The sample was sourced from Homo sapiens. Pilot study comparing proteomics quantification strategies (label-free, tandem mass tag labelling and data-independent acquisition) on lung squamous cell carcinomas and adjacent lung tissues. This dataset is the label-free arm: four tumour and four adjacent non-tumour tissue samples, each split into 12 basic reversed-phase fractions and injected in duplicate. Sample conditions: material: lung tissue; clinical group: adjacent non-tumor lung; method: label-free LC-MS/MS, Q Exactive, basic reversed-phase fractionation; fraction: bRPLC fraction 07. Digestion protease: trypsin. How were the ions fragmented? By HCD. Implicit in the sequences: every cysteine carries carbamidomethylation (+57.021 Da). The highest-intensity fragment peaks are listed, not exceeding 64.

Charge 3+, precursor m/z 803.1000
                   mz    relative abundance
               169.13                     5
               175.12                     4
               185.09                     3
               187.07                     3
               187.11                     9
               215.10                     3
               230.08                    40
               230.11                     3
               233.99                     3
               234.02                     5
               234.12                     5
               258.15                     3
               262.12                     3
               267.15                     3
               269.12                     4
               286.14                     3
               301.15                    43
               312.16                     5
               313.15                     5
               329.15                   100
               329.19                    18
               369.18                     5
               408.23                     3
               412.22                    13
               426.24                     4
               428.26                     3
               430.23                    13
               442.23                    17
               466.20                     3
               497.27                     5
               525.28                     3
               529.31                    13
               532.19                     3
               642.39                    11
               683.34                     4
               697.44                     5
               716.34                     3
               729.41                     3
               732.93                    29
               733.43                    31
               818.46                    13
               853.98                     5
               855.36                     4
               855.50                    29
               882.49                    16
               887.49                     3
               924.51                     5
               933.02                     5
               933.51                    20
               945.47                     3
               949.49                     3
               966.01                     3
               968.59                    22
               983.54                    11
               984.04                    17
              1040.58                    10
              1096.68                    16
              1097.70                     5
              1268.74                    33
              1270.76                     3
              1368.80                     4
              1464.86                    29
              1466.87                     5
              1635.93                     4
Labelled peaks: 175.12 -> y1, 329.19 -> y3, 428.26 -> y4, 529.31 -> y5, 642.39 -> y6, 855.50 -> y8, 968.59 -> y9, 1096.68 -> y10, 1268.74 -> y12, 1464.86 -> y14, 732.93 -> y14^2, 1635.93 -> y16, 818.46 -> y16^2, 853.98 -> y17^2, 882.49 -> y18^2, 933.02 -> y19^2, 983.54 -> y20^2, 230.08 -> b2, 329.15 -> b3, 442.23 -> b4, 312.16 -> y3-NH3, 924.51 -> y19-NH3^2, 683.34 -> b7-H2O, 301.15 -> a3, 230.11 -> TGA internal, 258.15 -> TVG internal, 269.12 -> GNP internal, 369.18 -> PVGD internal, 497.27 -> PVGDK internal, 733.43 -> y14^2 iso1, 984.04 -> y20^2 iso1
Call: [+43.0058]-ADVLTTGAGNPVGDKLNVITVGPR
Confidence: near certain, 99%
Lower-ranked matches: n/a
Formula: C103H175N31O35 | Calculated monoisotopic mass: 2406.2867 Da | Share of listed intensity explained: 76% | Bond coverage: 17 of 23 | Organism: Homo sapiens